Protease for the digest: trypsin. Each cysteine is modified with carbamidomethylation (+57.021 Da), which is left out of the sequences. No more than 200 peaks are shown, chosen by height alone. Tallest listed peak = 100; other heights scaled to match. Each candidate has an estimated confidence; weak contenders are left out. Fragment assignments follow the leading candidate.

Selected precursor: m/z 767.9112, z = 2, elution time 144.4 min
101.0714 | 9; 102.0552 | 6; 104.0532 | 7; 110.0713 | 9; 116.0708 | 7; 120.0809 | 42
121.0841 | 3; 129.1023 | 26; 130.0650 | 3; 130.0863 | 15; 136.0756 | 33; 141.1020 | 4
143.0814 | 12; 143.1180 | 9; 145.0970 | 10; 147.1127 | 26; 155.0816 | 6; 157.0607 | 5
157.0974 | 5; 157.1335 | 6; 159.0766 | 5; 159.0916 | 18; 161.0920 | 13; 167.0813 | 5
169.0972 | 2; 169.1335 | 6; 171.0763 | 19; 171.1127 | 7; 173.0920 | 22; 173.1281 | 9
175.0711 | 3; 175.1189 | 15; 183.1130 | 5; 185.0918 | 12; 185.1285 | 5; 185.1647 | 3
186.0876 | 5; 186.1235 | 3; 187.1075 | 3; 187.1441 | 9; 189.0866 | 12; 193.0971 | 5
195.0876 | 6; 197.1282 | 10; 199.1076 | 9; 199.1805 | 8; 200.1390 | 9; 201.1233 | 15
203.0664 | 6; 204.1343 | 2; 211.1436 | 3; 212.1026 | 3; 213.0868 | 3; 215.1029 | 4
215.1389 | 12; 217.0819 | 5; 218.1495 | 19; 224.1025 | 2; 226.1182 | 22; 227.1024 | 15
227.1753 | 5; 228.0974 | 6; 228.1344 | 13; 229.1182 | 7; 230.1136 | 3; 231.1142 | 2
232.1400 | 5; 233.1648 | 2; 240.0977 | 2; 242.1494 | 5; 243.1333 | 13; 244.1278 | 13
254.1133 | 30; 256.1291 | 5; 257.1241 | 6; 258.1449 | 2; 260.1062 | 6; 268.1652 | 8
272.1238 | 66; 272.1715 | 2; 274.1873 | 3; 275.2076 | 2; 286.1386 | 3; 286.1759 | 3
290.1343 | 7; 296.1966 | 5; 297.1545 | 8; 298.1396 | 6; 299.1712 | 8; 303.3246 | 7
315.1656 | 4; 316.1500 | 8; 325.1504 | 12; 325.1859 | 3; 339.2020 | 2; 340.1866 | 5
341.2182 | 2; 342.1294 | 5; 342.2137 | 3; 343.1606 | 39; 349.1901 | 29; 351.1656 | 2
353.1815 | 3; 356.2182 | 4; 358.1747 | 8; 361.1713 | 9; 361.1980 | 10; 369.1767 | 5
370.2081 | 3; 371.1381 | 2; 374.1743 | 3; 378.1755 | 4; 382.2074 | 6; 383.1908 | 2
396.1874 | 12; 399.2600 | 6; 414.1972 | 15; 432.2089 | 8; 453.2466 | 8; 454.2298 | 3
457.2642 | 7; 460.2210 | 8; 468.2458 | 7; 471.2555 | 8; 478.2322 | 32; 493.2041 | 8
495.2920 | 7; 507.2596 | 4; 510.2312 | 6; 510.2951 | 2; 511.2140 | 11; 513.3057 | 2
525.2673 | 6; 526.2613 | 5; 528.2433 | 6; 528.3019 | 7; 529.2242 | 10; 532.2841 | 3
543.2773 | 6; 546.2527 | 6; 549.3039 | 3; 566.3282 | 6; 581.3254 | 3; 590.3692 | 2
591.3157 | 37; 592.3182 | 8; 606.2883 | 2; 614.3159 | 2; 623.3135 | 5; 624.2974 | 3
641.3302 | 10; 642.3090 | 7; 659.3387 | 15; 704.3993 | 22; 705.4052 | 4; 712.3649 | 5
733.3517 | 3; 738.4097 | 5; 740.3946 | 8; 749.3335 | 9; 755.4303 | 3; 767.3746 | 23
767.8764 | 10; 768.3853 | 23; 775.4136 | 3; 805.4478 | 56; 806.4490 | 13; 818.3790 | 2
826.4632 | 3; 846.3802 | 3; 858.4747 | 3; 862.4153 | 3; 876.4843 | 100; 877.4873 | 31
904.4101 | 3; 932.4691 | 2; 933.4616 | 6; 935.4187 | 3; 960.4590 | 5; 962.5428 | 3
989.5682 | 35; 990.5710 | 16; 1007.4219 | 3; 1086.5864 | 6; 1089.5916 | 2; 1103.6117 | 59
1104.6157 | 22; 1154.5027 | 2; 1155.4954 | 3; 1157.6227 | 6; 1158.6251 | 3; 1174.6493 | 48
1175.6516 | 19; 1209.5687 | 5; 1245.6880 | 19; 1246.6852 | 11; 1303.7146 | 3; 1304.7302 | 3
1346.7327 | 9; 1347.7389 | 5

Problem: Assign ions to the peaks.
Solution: 147.11 = y1 +K, 218.15 = y2 +A, 349.19 = y3 +M, 478.23 = y4 +E, 591.32 = y5 +L, 704.40 = y6 +I, 805.45 = y7 +T, 876.48 = y8 +A, 989.57 = y9 +L, 495.29 = y9 2+, 1103.61 = y10 +N, 1174.65 = y11 +A, 1245.69 = y12 +A, 1346.73 = y13 +T, 189.09 = b2 +ST, 290.13 = b3 +T, 361.17 = b4 +A, 432.21 = b5 +A, 546.25 = b6 +N, 659.34 = b7 +L, 129.10 = y1-H2O, 130.09 = y1-NH3, 200.14 = y2-H2O, 201.12 = y2-NH3, 460.22 = y4-H2O, 858.47 = y8-H2O, 1086.59 = y10-NH3, 1157.62 = y11-NH3, 171.08 = b2-H2O, 272.12 = b3-H2O, 343.16 = b4-H2O, 414.20 = b5-H2O, 528.24 = b6-H2O, 529.22 = b6-NH3, 641.33 = b7-H2O, 642.31 = b7-NH3, 712.36 = b8-H2O, 161.09 = a2, 143.08 = internal-AA, 145.10 = internal-TA-CO, 155.08 = internal-TA-H2O, 157.13 = internal-LA-CO, 173.09 = internal-TA, 185.13 = internal-LA, 186.09 = internal-AN, 187.14 = internal-TI-CO, 197.13 = internal-TI-H2O, 199.18 = internal-IL-CO, 215.14 = internal-TI, 226.12 = internal-TAA-H2O, 227.18 = internal-IL, 228.13 = internal-NL, 243.13 = internal-LE, 244.13 = internal-TAA, 257.12 = internal-AAN, 268.17 = internal-LAT-H2O, 286.18 = internal-LAT, 299.17 = internal-ANL, 356.22 = internal-ILE, 358.17 = internal-TAAN, 370.21 = internal-AANL, 374.17 = internal-LEM, 399.26 = internal-LATI, 457.26 = internal-TILE, 102.06 = E immonium, 104.05 = M immonium, 592.32 = y5 13C, 705.41 = y6 13C, 806.45 = y7 13C, 877.49 = y8 13C, 990.57 = y9 13C, 1104.62 = y10 13C, 1158.63 = y11-NH3 13C, 1175.65 = y11 13C, 1246.69 = y12 13C, 1347.74 = y13 13C

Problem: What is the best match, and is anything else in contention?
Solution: STTAANLATILEMAK
Estimated confidence: 0.99
Could also be: n/a